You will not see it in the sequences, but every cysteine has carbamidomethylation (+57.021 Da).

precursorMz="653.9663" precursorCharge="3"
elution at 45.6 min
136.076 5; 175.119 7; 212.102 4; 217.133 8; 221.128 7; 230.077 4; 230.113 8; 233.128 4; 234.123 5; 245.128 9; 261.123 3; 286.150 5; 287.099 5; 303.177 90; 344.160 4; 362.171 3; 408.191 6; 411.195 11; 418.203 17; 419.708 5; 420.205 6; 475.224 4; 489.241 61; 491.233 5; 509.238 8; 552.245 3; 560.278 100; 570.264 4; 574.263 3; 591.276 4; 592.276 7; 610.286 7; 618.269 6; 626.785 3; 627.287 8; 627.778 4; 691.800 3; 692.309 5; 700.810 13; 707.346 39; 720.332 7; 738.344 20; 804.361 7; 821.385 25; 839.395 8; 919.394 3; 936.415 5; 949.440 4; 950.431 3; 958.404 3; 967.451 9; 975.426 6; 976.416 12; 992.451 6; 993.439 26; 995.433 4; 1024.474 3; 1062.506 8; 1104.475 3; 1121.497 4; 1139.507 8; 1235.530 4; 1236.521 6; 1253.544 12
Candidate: FPYTTQTQGN[Deamidated]NFAADQR
Chance of being right: 0.95
Modified residues: deamidation on N10; Chemical formula: C85H122N24O30; Precursor mass error: +0.6 ppm; Matched intensity: 86%; Cleavages seen: 15 of 16; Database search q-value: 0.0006; From protein: C-phycocyanin alpha subunit (cpcA, Q54715); Protein's organism: Synechocystis sp.; Neutral mass: 1958.877 Da; Residues the ladder does not order: F1-P2
What each peak is:
immonium Y 136.076
y1 175.119
int TQ-H2O 212.102
a2 217.133
int N[Deamidated]N 230.077
int TQ 230.113
int PY-CO 233.128
b2 245.128
int PY 261.123
y2-NH3 286.150
int GN[Deamidated]N 287.099
y2 303.177
int PYT-H2O 344.160
int PYT 362.171
b3 408.191
y7++ 411.195
y3 418.203
y4 489.241
b4-H2O 491.233
b4 509.238
y10-H2O++ 552.245
y5 560.278
int PYTTQ 591.276
b5-H2O 592.276
b5 610.286
y6 707.346
b6-H2O 720.332
b6 738.344
y7-NH3 804.361
y7 821.385
b7 839.395
y8-NH3 919.394
y8 936.415
b8-H2O 949.440
b8-NH3 950.431
b8 967.451
y9-H2O 975.426
y9-NH3 976.416
y9 993.439
b9 1024.474
y10-NH3 1104.475
y10 1121.497
b10 1139.507
b11-H2O 1235.530
b11-NH3 1236.521
b11 1253.544

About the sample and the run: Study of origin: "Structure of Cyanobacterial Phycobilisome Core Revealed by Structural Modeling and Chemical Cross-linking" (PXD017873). The material is from Synechocystis sp. PCC 6803 substr. GT-S. Cleaved with trypsin. Mass spectrometer used: Q Exactive HF.